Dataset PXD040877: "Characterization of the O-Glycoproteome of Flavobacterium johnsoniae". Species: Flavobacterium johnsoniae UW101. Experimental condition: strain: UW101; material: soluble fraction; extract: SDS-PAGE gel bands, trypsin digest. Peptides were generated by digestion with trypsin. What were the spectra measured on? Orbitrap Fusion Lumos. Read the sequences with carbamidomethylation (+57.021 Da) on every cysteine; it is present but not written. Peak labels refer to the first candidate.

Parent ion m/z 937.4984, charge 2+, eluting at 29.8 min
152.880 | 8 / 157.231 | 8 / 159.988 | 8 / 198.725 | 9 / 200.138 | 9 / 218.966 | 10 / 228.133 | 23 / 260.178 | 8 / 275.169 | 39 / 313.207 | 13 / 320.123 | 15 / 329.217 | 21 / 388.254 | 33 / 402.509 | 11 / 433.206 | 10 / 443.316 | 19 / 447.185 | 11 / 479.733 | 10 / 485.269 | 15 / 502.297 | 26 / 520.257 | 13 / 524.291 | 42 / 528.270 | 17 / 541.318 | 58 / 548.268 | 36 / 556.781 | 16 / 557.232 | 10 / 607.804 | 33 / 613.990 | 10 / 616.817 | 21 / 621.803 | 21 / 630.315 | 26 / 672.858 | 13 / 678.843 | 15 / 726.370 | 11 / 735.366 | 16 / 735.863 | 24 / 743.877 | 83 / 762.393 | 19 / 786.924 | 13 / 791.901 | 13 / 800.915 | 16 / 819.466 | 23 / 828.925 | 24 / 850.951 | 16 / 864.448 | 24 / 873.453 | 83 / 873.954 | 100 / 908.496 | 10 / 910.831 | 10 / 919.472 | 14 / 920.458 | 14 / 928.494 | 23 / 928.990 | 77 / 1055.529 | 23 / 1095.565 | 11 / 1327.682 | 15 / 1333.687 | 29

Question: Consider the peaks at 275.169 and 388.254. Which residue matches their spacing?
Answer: The separation is 113.085, consistent with leucine or isoleucine (L/I) at residue mass 113.084.

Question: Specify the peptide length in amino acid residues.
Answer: The peptide is 16 residues long.

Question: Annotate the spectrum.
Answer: b12++ (743.877); parent-NH3++ (928.990); b4 (541.318); b4-NH3 (524.291); y3 (275.169); b9-NH3++ (548.268); y4 (388.254); y12 (1333.687); b10++ (630.315); y5 (502.297); b14++ (828.925); b12-NH3++ iso1 (735.863); b15++ (864.448); int. IN (228.133); y8 (819.466); b8 (1055.529); parent-H2O++ (928.494); y11++ (616.817); b10-NH3++ (621.803); b6-NH3 (762.393); b8++ (528.270); b9++ (556.781); b12-NH3++ (735.366); y5-NH3 (485.269); b2 (313.207); b13-NH3++ (791.901); y10 (1095.565); y2-H2O (200.138)

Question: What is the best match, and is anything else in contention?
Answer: RRLDTHFEGFINLGAK [secure]

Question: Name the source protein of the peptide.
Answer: UDP-N-acetylglucosamine 1-carboxyvinyltransferase (murA, A5FNP8), residues 126 to 141.

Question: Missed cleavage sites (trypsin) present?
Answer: Total missed: 2 (after R1 and R2).

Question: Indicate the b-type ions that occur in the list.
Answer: b2, b4, b8, b9, b10, b12, b14 and b15.